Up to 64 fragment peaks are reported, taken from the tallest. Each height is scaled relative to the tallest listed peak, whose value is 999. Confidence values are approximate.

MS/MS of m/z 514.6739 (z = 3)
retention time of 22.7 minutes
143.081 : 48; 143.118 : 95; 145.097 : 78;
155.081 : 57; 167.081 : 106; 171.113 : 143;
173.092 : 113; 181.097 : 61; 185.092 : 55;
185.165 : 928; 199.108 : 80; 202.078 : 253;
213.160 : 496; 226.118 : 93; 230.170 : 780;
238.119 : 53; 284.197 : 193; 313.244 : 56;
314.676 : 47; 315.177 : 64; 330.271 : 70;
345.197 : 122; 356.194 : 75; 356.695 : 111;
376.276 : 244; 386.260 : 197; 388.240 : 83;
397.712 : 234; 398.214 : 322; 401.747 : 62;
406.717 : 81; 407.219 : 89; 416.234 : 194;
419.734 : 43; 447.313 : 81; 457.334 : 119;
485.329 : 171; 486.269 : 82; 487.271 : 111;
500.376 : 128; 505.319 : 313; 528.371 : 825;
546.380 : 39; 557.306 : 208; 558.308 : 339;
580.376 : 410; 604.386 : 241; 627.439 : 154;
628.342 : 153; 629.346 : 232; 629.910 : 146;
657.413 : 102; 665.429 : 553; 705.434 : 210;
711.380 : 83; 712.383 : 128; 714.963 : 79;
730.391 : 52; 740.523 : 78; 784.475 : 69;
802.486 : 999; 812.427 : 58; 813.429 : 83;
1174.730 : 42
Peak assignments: 376.276 y1 +K[TMT6plex], 505.319 y2 +E, 604.386 y3 +V, 705.434 y4 +T, 802.486 y5 +P, 401.747 y5^2, 580.376 y6^2 +K[TMT6plex], 629.910 y7^2 +V, 665.429 y8^2 +A, 714.963 y9^2 +V, 213.160 b2 +IV, 284.197 b3 +A, 740.523 b5 +VK[TMT6plex], 784.475 y5-H2O, 185.165 a2, 143.118 int VA-CO, 171.113 int VA, 181.097 int PT-H2O, 199.108 int PT, 457.334 int VK[TMT6plex], 528.371 int AVK[TMT6plex], 627.439 int VAVK[TMT6plex], 230.170 intact tag
Suggested sequence: IVAVK[TMT6plex]PTVEK[TMT6plex]
Estimated confidence: 0.99
Modified residues: a TMT 6/10/11-plex tag on K5 and a TMT 6/10/11-plex tag on K10
Elemental formula: C66[13C]8H130N14[15N]2O18
Theoretical neutral mass: 1540.9958 Da
Explained intensity: 61%
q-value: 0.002
Protein match: Phosphoglycerate kinase (pgk, A0AAD0YX95)

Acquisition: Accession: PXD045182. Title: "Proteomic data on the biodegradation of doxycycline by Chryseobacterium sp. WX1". Sample: Chryseobacterium sp. P567. Experimental condition: strain: WX1; material: cells; time: 24 h; medium: doxycycline degradation medium. Digest: trypsin. Fragmentation was carried out by HCD, with Orbitrap Exploris 480 as the instrument.